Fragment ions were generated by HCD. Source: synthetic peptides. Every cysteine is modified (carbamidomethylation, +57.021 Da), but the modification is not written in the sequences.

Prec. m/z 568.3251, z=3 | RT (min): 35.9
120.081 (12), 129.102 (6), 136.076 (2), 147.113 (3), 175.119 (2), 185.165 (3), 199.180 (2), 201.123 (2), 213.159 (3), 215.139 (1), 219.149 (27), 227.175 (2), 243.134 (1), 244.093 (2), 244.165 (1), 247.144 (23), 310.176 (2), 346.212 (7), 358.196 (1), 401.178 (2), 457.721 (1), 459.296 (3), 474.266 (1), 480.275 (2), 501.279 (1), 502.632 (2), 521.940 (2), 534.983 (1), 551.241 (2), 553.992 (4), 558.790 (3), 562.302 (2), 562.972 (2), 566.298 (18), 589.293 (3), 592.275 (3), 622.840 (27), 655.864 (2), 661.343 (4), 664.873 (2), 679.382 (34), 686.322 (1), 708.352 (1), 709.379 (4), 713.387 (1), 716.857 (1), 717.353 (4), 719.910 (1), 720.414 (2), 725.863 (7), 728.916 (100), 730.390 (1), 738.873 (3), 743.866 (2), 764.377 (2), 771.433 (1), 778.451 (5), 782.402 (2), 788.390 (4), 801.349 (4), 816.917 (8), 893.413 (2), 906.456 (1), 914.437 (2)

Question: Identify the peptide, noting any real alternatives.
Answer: FVVILGDSVHRAVYK
Probability correct: 0.99

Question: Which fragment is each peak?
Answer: 120.081 is immonium F, 129.102 is y1-H2O, 136.076 is immonium Y, 147.113 is y1, 185.165 is int VI-CO, 199.180 is int IL-CO, 213.159 is int VI, 219.149 is a2, 227.175 is int IL, 247.144 is b2, 310.176 is y2, 346.212 is b3, 459.296 is b4, 566.298 is y10++, 622.840 is y11++, 679.382 is y12++, 719.910 is y13-H2O++, 720.414 is y13-H2O++ M+1, 728.916 is y13++, 778.451 is y14++

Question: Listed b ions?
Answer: b2, b3 and b4.